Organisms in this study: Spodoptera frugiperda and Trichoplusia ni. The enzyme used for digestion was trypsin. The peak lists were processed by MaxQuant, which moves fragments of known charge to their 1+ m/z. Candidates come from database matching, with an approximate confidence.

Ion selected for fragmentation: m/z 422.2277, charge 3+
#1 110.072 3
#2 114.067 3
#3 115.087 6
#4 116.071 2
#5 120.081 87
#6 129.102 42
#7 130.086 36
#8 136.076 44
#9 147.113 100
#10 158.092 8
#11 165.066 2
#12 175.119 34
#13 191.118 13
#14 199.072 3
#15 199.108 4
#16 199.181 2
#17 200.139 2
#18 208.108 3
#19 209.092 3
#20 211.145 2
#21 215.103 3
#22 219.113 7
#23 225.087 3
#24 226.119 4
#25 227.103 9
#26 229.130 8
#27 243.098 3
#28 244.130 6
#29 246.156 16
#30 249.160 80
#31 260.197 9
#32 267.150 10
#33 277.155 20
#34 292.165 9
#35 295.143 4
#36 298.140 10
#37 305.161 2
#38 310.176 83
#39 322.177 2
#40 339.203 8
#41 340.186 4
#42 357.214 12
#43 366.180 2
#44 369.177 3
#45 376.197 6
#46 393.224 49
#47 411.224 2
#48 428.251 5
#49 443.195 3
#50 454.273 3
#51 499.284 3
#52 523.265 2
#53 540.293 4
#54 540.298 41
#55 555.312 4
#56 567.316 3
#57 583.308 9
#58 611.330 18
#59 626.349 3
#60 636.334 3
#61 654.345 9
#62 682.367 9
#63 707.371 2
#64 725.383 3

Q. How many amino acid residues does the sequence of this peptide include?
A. Residue count: 11.

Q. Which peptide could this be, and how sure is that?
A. DKLPEAAFFAR (0.99)

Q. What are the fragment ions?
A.
175.119	y1
246.156	y2
393.224	y3
540.293	y4
611.330	y5
682.367	y6
244.130	b2
357.214	b3
583.308	b5
654.345	b6
725.383	b7
158.092	y1-NH3
229.130	y2-NH3
376.197	y3-NH3
523.265	y4-NH3
226.119	b2-H2O
227.103	b2-NH3
339.203	b3-H2O
340.186	b3-NH3
636.334	b6-H2O
707.371	b7-H2O
555.312	a5
626.349	a6
298.140	int(PEA)
366.180	int(AFF)
369.177	int(PEAA)
411.224	int(LPEA)
120.081	F immonium

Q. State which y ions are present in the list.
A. y1, y2, y3, y4, y5 and y6.

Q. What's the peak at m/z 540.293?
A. The ion y4 accounts for m/z 540.293: the last 4 residues (FFAR), charge 1+.